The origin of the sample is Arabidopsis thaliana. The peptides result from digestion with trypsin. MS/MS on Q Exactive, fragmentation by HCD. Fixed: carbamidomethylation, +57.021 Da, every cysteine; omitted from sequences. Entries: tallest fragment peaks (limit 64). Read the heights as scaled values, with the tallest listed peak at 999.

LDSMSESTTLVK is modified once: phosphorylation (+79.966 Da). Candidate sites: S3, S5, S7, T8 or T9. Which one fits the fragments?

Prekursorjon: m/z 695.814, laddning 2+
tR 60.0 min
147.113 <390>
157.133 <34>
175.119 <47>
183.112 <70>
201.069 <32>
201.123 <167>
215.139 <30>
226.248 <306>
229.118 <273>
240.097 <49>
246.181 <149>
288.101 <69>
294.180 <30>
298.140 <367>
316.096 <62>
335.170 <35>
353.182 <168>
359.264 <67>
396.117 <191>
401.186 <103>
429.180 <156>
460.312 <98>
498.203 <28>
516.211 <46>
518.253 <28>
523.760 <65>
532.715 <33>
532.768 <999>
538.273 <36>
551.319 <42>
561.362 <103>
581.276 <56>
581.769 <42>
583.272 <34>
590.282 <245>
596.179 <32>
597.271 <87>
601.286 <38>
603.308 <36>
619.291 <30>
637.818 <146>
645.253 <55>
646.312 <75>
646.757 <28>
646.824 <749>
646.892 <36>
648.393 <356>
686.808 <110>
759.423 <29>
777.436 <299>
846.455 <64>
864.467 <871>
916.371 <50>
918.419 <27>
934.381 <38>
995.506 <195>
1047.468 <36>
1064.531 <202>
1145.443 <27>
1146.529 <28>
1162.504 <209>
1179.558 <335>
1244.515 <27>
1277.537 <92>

The modification is located at S3, i.e. LDS[Phospho]MSESTTLVK. For b3 at 396.117, y8 at 864.467 and y9 at 995.506, S3 gives a match and placement on S5 gives none. The observation of y6 at 648.393, y7 at 777.436 and y8 at 864.467 is consistent with S3 and inconsistent with S7. With the modification on S3 there is a fit to y6 at 648.393, y7 at 777.436 and y8 at 864.467; with it on T8 there is not.

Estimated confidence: 99%
Fragment ions:
y1	147.11
y2	246.18
y3	359.26
y4	460.31
y5	561.36
y6	648.39
y7	777.44
y8	864.47
y9	995.51
y10	1162.50
y11	1277.54
b2	229.12
b3	396.12
b10	1145.44
b11	1244.52
y7-H2O	759.42
y8-H2O	846.46
y10-H3PO4	1064.53
y10-H3PO4++	532.77
y11-H3PO4	1179.56
y11-H3PO4++	590.28
b3-H3PO4	298.14
b4-H3PO4	429.18
b5-H3PO4	516.21
b5-H2O	596.18
b6-H3PO4	645.25
b9-H3PO4	934.38
b10-H3PO4	1047.47
b11-H3PO4	1146.53
a2	201.12
p-H3PO4++	646.82
p-H2O++	686.81
internal-TL	215.14